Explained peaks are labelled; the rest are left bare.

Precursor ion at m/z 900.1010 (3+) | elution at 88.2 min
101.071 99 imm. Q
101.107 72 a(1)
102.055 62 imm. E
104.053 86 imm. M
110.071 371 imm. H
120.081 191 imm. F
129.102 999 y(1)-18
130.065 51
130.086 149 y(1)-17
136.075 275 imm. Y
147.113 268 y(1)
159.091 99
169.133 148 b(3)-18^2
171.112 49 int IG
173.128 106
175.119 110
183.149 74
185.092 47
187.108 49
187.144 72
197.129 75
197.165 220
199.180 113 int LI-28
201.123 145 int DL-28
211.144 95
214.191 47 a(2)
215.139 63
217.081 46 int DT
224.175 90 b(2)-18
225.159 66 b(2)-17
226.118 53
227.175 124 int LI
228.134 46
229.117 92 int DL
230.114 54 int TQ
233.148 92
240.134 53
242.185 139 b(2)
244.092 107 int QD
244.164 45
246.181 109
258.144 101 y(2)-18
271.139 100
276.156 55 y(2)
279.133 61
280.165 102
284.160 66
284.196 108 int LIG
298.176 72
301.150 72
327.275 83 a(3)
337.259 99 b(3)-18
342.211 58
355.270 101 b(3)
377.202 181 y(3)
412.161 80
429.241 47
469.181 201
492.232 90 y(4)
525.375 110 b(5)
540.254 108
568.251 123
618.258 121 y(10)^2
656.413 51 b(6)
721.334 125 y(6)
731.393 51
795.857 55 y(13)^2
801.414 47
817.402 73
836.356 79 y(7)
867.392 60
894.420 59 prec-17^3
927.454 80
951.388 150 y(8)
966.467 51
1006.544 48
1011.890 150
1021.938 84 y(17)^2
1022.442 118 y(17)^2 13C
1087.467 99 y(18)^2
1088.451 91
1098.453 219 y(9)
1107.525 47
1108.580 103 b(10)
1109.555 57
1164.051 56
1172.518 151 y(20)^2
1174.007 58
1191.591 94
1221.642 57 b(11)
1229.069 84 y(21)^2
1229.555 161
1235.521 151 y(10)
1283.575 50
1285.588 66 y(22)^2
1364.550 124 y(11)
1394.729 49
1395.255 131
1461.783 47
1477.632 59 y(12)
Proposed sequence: KLIGIMSSYDLLEHFDDTQDTEK (99%)
PTMs: none | Elemental formula: C118H184N28O42S | Mass error: -1.2 ppm | Explained intensity: 63% | Bond coverage: 17 of 22 | Protein: LD29322p (Dmel\CG8507, Q9VH64) | Location: 119-141 | Organism: Drosophila melanogaster | Stretches of unproven order: G4-I5, S7-D10, T18-Q19

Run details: Derived from Drosophila melanogaster. Proteins were proteolysed with trypsin. The measurements used Q Exactive as the mass spectrometer and HCD for fragmentation.